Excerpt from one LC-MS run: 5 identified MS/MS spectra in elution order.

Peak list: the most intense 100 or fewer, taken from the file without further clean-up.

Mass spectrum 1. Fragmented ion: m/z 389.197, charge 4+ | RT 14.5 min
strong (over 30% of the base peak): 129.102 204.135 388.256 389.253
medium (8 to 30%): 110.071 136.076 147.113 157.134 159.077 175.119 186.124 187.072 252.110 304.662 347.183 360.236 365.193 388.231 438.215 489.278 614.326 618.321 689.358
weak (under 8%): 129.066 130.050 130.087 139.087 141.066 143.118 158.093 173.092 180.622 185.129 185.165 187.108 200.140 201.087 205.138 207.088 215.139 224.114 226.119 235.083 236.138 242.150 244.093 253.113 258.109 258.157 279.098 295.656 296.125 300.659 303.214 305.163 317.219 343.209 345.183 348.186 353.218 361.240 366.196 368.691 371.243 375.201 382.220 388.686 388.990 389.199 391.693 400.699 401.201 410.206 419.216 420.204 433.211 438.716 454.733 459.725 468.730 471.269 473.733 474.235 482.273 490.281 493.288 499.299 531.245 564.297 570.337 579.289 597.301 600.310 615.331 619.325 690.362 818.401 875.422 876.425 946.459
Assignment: HNLKDAGEAEEGKR
Chance of being right: 99%
Other candidates: -
Modifications: none; Elemental formula: C63H104N22O24; Species: Homo sapiens; Precursor neutral mass: 1552.759 Da
Peak annotations: 110.071 Imm-H, 129.066 int AG, 158.093 y1-NH3, 159.077 int DA-CO, 173.092 int EA-CO, 175.119 y1, 180.622 y3++, 186.124 int GK, 187.072 int DA, 201.087 int EA, 224.114 a2, 235.083 b2-NH3, 236.138 y4-H2O++, 244.093 int DAG, 252.110 b2, 253.113 b2 iso1, 258.109 int AGE, 295.656 b5-H2O++, 300.659 y5-H2O++, 303.214 y2, 304.662 b5++, 305.163 b5++ iso1, 343.209 y3-NH3, 345.183 y6++, 347.183 b3-H2O, 348.186 b3-H2O iso1, 360.236 y3, 361.240 y3 iso1, 365.193 b3, 366.196 b3 iso1, 368.691 b7++, 389.199 precursor++++, 400.699 y7-H2O++, 401.201 y7-H2O++ iso1, 433.211 b8++, 438.215 y8++, 438.716 y8++ iso1, 459.725 b9-H2O++, 468.730 b9++, 471.269 y4-H2O, 473.733 y9++, 474.235 y9++ iso1, 489.278 y4, 490.281 y4 iso1, 493.288 b4, 531.245 y10++, 600.310 y5-H2O, 618.321 y5, 619.325 y5 iso1, 689.358 y6, 690.362 y6 iso1, 818.401 y7, 875.422 y8, 876.425 y8 iso1, 946.459 y9

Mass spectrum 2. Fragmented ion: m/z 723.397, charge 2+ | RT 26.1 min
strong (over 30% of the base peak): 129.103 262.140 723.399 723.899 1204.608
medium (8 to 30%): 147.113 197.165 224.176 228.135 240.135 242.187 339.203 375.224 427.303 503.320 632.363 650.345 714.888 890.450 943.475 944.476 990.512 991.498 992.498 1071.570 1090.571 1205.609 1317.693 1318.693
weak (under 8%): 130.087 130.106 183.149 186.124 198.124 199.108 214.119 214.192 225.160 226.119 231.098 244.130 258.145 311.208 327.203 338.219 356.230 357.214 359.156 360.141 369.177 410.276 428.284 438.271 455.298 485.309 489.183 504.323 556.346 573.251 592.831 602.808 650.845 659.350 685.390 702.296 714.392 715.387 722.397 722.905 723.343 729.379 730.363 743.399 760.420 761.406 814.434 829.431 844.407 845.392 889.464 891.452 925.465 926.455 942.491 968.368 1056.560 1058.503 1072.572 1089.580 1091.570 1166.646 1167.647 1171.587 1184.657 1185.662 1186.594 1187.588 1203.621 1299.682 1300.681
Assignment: KLNVTEQ[+0.9840]EKIDK
Chance of being right: 99%
Other candidates: -
Modifications: deamidation on Q7; Elemental formula: C62H108N16O23; Species: Homo sapiens; Precursor neutral mass: 1444.779 Da
Peak annotations: 129.103 y1-H2O, 130.087 y1-NH3, 130.106 y1-H2O iso1, 147.113 y1, 186.124 int NV-CO, 214.119 int NV, 214.192 a2, 224.176 b2-H2O, 225.160 b2-NH3, 228.135 int LN, 231.098 int TE, 240.135 int EK-H2O, 242.187 b2, 244.130 y2-H2O, 258.145 int EK, 262.140 y2, 327.203 int LNV, 338.219 b3-H2O, 339.203 b3-NH3, 356.230 b3, 357.214 y3-H2O, 360.141 int TEQ[+0.9840], 375.224 y3, 427.303 a4, 438.271 b4-NH3, 455.298 b4, 485.309 y4-H2O, 489.183 int TEQ[+0.9840]E, 503.320 y4, 504.323 y4 iso1, 556.346 b5, 592.831 b10++, 602.808 y10++, 632.363 y5, 650.345 b11++, 650.845 b11++ iso1, 659.350 y11++, 685.390 b6, 714.392 precursor-H2O++, 714.888 precursor-NH3++, 715.387 precursor-NH3++ iso1, 723.399 precursor++, 723.899 precursor++ iso1, 743.399 y6-H2O, 761.406 y6, 814.434 b7, 890.450 y7, 891.452 y7 iso1, 925.465 b8-H2O, 926.455 b8-NH3, 943.475 b8, 944.476 b8 iso1, 991.498 y8, 992.498 y8 iso1, 1071.570 b9, 1072.572 b9 iso1, 1090.571 y9, 1091.570 y9 iso1, 1166.646 b10-H2O, 1167.647 b10-H2O iso1, 1184.657 b10, 1185.662 b10 iso1, 1186.594 y10-H2O, 1187.588 y10-NH3, 1204.608 y10, 1205.609 y10 iso1, 1299.682 b11, 1300.681 b11 iso1, 1317.693 y11, 1318.693 y11 iso1

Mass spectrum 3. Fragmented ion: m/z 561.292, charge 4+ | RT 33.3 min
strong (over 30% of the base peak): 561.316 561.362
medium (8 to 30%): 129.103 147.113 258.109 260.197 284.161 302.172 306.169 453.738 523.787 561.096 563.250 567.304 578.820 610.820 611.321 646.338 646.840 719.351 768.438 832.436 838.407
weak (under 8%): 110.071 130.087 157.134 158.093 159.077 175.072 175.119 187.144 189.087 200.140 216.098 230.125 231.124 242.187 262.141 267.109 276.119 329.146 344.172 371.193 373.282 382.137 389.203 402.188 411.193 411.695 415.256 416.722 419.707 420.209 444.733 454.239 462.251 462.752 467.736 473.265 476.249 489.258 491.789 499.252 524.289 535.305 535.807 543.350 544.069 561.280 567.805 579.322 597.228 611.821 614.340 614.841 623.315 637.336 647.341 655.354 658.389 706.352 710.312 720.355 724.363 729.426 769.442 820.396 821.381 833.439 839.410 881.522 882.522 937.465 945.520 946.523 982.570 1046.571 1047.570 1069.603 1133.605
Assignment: LKHEDTNLASSTIIRPGM[+15.9949]DK
Chance of being right: 99%
Other candidates: -
Modifications: oxidation on M18; Elemental formula: C94H160N28O33S; Species: Homo sapiens; Precursor neutral mass: 2241.139 Da
Peak annotations: 110.071 Imm-H, 129.103 y1-H2O, 130.087 y1-NH3, 147.113 y1, 242.187 b2, 258.109 int SST-H2O, 262.141 y2, 276.119 int SST, 284.161 int STI-H2O, 302.172 int STI, 382.137 int HED, 389.203 int SSTI, 411.193 b7-NH3++, 411.695 b7-NH3++ iso1, 415.256 int STII, 416.722 y7++, 419.707 b7++, 420.209 b7++ iso1, 467.736 b8-NH3++, 473.265 y8++, 476.249 b8++, 491.789 y9-CH4SO++, 499.252 y5-CH4SO, 523.787 y9++, 524.289 y9++ iso1, 535.305 y10-CH4SO++, 535.807 y10-CH4SO++ iso1, 563.250 y5, 567.304 y10++, 567.805 y10++ iso1, 578.820 y11-CH4SO++, 579.322 y11-CH4SO++ iso1, 610.820 y11++, 611.321 y11++ iso1, 611.821 y11++ iso2, 614.340 y12-CH4SO++, 614.841 y12-CH4SO++ iso1, 623.315 b5, 637.336 y12-H2O++, 646.338 y12++, 646.840 y12++ iso1, 647.341 y12++ iso2, 655.354 y6-CH4SO, 706.352 b6-H2O, 719.351 y6, 720.355 y6 iso1, 724.363 b6, 768.438 y7-CH4SO, 769.442 y7-CH4SO iso1, 820.396 b7-H2O, 821.381 b7-NH3, 832.436 y7, 833.439 y7 iso1, 838.407 b7, 839.410 b7 iso1, 881.522 y8-CH4SO, 882.522 y8-CH4SO iso1, 945.520 y8, 946.523 y8 iso1, 982.570 y9-CH4SO, 1046.571 y9, 1047.570 y9 iso1, 1069.603 y10-CH4SO, 1133.605 y10

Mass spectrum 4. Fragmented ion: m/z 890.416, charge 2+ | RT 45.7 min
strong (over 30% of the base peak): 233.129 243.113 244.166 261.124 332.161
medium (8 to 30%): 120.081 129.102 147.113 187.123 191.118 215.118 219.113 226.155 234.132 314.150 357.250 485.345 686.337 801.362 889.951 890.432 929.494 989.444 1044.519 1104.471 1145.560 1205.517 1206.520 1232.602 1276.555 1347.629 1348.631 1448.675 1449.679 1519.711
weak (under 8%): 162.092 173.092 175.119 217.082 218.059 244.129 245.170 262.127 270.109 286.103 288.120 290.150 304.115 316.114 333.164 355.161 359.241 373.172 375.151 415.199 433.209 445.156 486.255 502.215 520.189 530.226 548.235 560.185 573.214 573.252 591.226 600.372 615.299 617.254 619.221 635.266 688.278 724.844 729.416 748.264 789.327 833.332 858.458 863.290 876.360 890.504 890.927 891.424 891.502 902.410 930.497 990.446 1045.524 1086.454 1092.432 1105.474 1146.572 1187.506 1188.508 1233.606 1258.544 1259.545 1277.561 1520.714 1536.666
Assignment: [+42.0106]-AFATDSTDAEEDKIPK
Chance of being right: 99%
Other candidates: -
Modifications: acetylation on the N-terminus; Elemental formula: C76H118N18O31; Species: Homo sapiens; Precursor neutral mass: 1778.817 Da
Peak annotations: 120.081 Imm-F, 129.102 y1-H2O, 147.113 y1, 173.092 int AT, 191.118 int FA-CO, 217.082 int TD, 219.113 int FA, 226.155 y2-H2O, 233.129 a2, 234.132 a2 iso1, 243.113 b2-H2O, 244.129 int DK, 244.166 y2, 245.170 y2 iso1, 261.124 b2, 262.127 b2 iso1, 270.109 int ATD-H2O, 286.103 int TDS-H2O, 288.120 int ATD, 304.115 int TDS, 314.150 b3-H2O, 316.114 int DAE, 332.161 b3, 333.164 b3 iso1, 355.161 int EDK-H2O, 357.250 y3, 373.172 int EDK, 375.151 int ATDS, 415.199 b4-H2O, 433.209 b4, 445.156 int DAEE, 485.345 y4, 486.255 int EDKI, 502.215 int EEDK, 530.226 b5-H2O, 548.235 b5, 600.372 y5, 617.254 b6-H2O, 635.266 b6, 724.844 y13++, 729.416 y6, 833.332 b8-H2O, 858.458 y7, 929.494 y8, 930.497 y8 iso1, 1044.519 y9, 1045.524 y9 iso1, 1145.560 y10, 1146.572 y10 iso1, 1232.602 y11, 1233.606 y11 iso1, 1347.629 y12, 1348.631 y12 iso1, 1448.675 y13, 1449.679 y13 iso1, 1519.711 y14, 1520.714 y14 iso1, 1536.666 b14

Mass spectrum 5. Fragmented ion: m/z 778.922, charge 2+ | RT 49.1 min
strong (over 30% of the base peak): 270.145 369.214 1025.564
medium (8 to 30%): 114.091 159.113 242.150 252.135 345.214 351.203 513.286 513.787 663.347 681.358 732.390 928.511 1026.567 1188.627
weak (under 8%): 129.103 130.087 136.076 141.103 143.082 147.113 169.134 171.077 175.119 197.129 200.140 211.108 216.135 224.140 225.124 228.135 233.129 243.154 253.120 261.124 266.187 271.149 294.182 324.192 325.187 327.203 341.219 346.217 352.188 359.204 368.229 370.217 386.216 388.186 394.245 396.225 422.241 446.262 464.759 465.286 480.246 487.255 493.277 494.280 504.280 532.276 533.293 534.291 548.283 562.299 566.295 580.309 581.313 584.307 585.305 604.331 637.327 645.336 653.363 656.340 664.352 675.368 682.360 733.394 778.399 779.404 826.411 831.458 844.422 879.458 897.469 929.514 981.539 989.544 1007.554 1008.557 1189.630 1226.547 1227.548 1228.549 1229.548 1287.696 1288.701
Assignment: [+42.0106]-VQVYPPVGAASTPTK
Chance of being right: 99%
Other candidates: -
Modifications: acetylation on the N-terminus; Elemental formula: C71H113N17O22; Species: Homo sapiens; Precursor neutral mass: 1555.829 Da
Peak annotations: 114.091 a1, 129.103 y1-H2O, 130.087 y1-NH3, 136.076 Imm-Y, 143.082 int AA, 147.113 y1, 169.134 int PV-CO, 197.129 int PV, 200.140 int QV-CO, 228.135 int QV, 233.129 int YP-CO, 242.150 a2, 243.154 a2 iso1, 252.135 b2-H2O, 253.120 b2-NH3, 261.124 int YP, 270.145 b2, 271.149 b2 iso1, 294.182 int PPV, 325.187 int PVGA, 327.203 y3-H2O, 341.219 a3, 345.214 y3, 346.217 y3 iso1, 351.203 b3-H2O, 352.188 b3-NH3, 369.214 b3, 370.217 b3 iso1, 396.225 int PVGAA, 422.241 int PPVGA, 446.262 y4, 464.759 y10++, 493.277 int PPVGAA, 494.280 int PPVGAA iso1, 504.280 y11-H2O++, 513.286 y11++, 513.787 y11++ iso1, 532.276 b4, 533.293 y5, 534.291 y5 iso1, 604.331 y6, 675.368 y7, 732.390 y8, 733.394 y8 iso1, 831.458 y9, 928.511 y10, 929.514 y10 iso1, 1007.554 y11-H2O, 1008.557 y11-H2O iso1, 1025.564 y11, 1026.567 y11 iso1, 1188.627 y12, 1189.630 y12 iso1, 1287.696 y13, 1288.701 y13 iso1

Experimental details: The origin of the sample is Homo sapiens. Sample details: clinical group: histologically normal; time: adult; material: retina; extract: SDS-PAGE gel protein fractionation; method: gel fractionation, LTQ Orbitrap Elite; fraction: 14. Peptides were generated by digestion with trypsin. Note that fragmentation was by HCD.